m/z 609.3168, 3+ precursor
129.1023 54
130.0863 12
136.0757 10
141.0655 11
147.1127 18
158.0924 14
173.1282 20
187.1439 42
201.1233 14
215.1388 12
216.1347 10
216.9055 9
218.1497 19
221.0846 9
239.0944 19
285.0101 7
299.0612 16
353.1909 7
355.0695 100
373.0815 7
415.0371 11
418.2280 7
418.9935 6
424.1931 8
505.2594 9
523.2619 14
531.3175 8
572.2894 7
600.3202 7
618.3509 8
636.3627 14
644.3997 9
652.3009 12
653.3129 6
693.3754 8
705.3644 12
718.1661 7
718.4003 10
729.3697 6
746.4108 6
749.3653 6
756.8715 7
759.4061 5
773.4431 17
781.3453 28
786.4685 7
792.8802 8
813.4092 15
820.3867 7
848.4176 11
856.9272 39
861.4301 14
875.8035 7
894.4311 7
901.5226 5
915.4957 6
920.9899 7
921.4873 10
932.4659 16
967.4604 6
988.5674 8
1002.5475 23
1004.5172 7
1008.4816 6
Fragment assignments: 147.11: y1, 705.36: y5, 353.19: y5(2+), 820.39: y6, 967.46: y7, 756.87: y11(2+), 813.41: y12(2+), 856.93: y13(2+), 201.12: b2, 129.10: y1-H2O, 130.09: y1-NH3, 216.13: y2-H2O, 848.42: y13-NH3(2+), 173.13: a2
Sequence: LSLNRQFFDERWSK (prob. 99%)
Formula: C83H124N24O23
Calculated monoisotopic mass: 1824.9271 Da
Looks chimeric with: HSQAVEELADQLEQTK (3+, m/z 609.30): 424.19: b4, 505.26: y4, 523.26: b5, 652.30: b6, 781.35: b7, 861.43: y7, 894.43: b8, 932.47: y8

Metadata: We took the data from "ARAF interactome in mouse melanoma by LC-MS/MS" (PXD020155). Sample from Mus musculus. enzyme=trypsin. Precursors were fragmented using HCD; instrument: Q Exactive HF-X.